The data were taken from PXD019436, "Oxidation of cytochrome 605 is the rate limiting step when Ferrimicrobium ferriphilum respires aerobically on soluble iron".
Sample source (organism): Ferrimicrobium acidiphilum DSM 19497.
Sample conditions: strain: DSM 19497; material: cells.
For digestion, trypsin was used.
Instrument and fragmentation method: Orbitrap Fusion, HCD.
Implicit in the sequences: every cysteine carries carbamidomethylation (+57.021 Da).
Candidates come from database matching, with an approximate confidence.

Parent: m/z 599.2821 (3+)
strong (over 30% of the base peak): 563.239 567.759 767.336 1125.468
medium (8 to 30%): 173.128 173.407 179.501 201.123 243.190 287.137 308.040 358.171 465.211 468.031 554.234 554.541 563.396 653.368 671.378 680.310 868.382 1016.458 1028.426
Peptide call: TVITNAAPCTSSQASCK
Est. probability: 90%
Calculated monoisotopic mass: 1794.8240 Da; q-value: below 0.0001; Protein: Periplasmic oligopeptide-binding protein (oppA, A0A0D8FXN5); Residues: 503-519; Stretches of unproven order: T1-V2, I3-A7, S12-Q13, A14-K17
Fragment assignments: y4 = 465.211 | y6 +SQ = 680.310 | y7 +S = 767.336 | y8 +T = 868.382 | y9 +C = 1028.426 | y10 +P = 1125.468 | y10^2 = 563.239 | b2 +TV = 201.123 | b7 = 671.378 | y10-18^2 = 554.234 | b7-18 = 653.368 | a2 = 173.128 | internal TNA = 287.137 | internal TNAA = 358.171